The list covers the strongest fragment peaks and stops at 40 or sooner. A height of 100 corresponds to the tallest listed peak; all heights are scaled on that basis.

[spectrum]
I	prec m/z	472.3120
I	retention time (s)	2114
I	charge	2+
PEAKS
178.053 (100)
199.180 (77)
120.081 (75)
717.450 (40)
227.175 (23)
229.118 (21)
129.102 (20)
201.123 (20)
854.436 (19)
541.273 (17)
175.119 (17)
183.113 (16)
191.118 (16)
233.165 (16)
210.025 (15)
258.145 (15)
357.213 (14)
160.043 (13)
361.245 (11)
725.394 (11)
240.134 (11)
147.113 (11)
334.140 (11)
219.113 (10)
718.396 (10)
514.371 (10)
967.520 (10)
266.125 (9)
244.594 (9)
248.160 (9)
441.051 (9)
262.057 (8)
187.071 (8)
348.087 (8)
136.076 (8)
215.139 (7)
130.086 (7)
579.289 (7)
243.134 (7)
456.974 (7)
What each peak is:
| m/z | ion |
|---|---|
| 147.113 | y1 +K |
| 248.160 | y2 +T |
| 361.245 | y3 +L |
| 717.450 | y7 |
| 227.175 | b2 +LI |
| 129.102 | y1-H2O |
| 130.086 | y1-NH3 |
| 199.180 | a2 |
| 240.134 | int. IGS-H2O |
| 258.145 | int. IGS |
| 357.213 | int. GSIV |
Call: LIGSIVLTK
Confidence: very strong
Modifications: none; Matched intensity: 33%; Bonds covered: 4 of 8; Source protein: Piwi-like protein 3 (PIWIL3, Q7Z3Z3); Organism: Homo sapiens; Neutral mass: 942.609 Da
Probable co-eluting peptide: LDAFIEALHQEK/3 at m/z 471.92, with b2 229.118, y4 541.273, y6 725.394, y7 854.436, y8 967.520

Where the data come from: Derived from Homo sapiens. The sample: material: oocyte (single cell); time: metaphase II; treatment: in vivo maturation. The proteins had been digested by trypsin. Spectra were recorded on Q Exactive HF using HCD fragmentation.